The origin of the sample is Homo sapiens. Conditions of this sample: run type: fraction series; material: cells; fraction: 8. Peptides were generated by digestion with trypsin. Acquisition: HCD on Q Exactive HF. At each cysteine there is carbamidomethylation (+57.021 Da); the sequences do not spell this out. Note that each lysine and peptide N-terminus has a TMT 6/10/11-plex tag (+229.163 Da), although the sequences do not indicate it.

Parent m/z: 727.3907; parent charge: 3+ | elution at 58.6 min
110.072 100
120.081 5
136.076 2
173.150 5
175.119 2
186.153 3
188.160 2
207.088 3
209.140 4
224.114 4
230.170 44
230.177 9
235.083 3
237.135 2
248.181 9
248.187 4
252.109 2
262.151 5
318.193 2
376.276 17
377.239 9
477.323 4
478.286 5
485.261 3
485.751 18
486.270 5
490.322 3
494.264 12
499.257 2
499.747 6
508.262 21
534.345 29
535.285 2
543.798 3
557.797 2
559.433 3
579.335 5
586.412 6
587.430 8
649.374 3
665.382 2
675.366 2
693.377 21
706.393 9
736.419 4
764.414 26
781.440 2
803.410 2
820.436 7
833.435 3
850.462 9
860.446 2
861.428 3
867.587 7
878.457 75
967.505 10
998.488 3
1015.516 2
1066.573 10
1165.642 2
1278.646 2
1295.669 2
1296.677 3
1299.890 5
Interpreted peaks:
376.28 → y1 +K
477.32 → y2 +T
534.35 → y3 +G
649.37 → y4 +D
706.39 → y5 +G
820.44 → y6 +N
967.51 → y7 +F
1066.57 → y8 +V
1165.64 → y9 +V
377.24 → b1 +F
478.29 → b2 +T
579.34 → b3 +T
693.38 → b4 +N
764.41 → b5 +A
878.46 → b6 +N
1015.52 → b7 +H
508.26 → b7++
557.80 → b8++ +V
803.41 → y6-NH3
675.37 → b4-H2O
860.45 → b6-H2O
861.43 → b6-NH3
998.49 → b7-NH3
499.26 → b7-H2O++
499.75 → b7-NH3++
665.38 → a4
736.42 → a5
850.46 → a6
209.14 → int HV-CO
224.11 → int NH-CO
237.14 → int HV
252.11 → int NH
110.07 → imm H
120.08 → imm F
230.17 → cleaved tag
Proposed peptide: FTTNANHVVFNGDGTK
ID confidence: near certain, 99%
Chemical formula: C91[13C]8H152N24[15N]2O29
Mass error: +3.4 ppm
Intensity explained: 77%
Source protein: WD repeat and HMG-box DNA-binding protein 1 (WDHD1, O75717)
Neutral mass: 2179.150 Da
Residues the ladder does not order: none